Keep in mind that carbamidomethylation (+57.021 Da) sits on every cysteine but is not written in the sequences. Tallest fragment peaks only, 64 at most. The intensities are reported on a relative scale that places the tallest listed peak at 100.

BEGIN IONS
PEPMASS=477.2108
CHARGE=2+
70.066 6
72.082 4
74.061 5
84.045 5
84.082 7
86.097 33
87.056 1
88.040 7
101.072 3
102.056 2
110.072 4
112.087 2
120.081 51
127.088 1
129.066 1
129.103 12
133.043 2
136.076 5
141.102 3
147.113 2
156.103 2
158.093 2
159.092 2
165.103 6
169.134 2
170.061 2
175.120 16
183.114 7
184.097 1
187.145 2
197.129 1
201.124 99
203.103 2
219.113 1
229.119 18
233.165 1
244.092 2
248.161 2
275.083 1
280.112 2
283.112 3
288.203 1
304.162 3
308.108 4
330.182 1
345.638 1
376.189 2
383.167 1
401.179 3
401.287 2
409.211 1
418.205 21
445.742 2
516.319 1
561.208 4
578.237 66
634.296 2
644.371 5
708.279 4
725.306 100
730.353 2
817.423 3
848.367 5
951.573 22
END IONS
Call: DLFCNER - confident
Modifications: only the fixed ones; Molecular formula: C39H60N12O14S; Explained intensity: 76%; Bond coverage: 5 of 6; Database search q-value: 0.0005; Order not fixed by the main ion series: D1-L2
Marked peaks: immonium E-H2O = 84.045; immonium L/I = 86.097; immonium N = 87.056; a1+ = 88.040; immonium E = 102.056; immonium R-NH3 = 112.087; immonium F = 120.081; immonium C(cam) = 133.043; y1-NH3+ = 158.093; y1+ = 175.120; a2+ = 201.124; b2+ = 229.119; internal-NE = 244.092; internal-CN = 275.083; internal-FC-CO = 280.112; y2+ = 304.162; internal-FC = 308.108; b3+ = 376.189; y3-NH3+ = 401.179; y3+ = 418.205; y4-NH3+ = 561.208; y4+ = 578.237; y5-NH3+ = 708.279; y5+ = 725.306

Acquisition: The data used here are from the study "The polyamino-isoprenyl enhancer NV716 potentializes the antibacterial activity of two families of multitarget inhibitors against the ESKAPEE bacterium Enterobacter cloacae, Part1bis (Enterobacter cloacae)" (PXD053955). Source species: Enterobacter cloacae. Sample details: strain: ATCC 23355; material: cell lysate; extract: streptavidin enrichment of click-labelled proteins. The peptides come from proteins digested with trypsin. Data acquired on Q Exactive Plus. Peaks come from MaxQuant's processed lists, in which most multiply charged fragments are given as 1+.